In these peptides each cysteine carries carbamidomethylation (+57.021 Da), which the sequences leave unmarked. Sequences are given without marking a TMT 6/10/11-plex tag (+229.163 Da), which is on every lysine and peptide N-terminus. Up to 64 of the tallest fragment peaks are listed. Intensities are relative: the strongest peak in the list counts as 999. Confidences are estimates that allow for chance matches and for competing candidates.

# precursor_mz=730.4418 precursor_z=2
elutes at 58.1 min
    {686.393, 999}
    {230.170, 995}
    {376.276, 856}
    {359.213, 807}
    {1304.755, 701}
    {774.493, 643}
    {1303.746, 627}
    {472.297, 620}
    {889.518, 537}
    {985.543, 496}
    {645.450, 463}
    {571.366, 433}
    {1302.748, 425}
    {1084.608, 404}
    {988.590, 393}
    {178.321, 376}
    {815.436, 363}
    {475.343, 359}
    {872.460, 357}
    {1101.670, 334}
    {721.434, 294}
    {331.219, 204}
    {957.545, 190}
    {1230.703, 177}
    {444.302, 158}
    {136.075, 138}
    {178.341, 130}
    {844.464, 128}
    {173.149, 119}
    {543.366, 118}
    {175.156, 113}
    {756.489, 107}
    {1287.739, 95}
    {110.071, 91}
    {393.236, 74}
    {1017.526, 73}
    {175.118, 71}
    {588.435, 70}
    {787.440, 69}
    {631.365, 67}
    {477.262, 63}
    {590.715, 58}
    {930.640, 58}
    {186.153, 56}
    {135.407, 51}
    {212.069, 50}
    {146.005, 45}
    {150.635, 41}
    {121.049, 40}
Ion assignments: {"y1": 376.28, "y2": 475.34, "y4": 645.45, "y5": 774.49, "y6": 889.52, "y7": 988.59, "y8": 1101.67, "b1": 359.21, "b2": 472.30, "b3": 571.37, "b4": 686.39, "b5": 815.44, "b6": 872.46, "b7": 985.54, "b8": 1084.61, "y5-H2O": 756.49, "a1": 331.22, "a2": 444.30, "a3": 543.37, "a5": 787.44, "a6": 844.46, "a7": 957.55, "precursor-H2O++": 721.43, "tag ion": 230.17}
Peptide call: ELVDEGLVK
Reliability: 0.99
Other candidates: none close
Modified residues: only the fixed ones
Calculated mass: 1458.8699 Da
Mass error: -0.6 ppm
Measured neutral mass: 1458.869 Da
Cleavage: one end was not made by the enzyme
Stretches of unproven order: none

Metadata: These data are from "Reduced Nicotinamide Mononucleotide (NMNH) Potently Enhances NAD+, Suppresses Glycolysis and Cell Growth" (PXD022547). Sample organism: Homo sapiens. Conditions of this sample: material: cultured cells. Proteolysis was carried out with trypsin. Acquired on Orbitrap Fusion Lumos with HCD.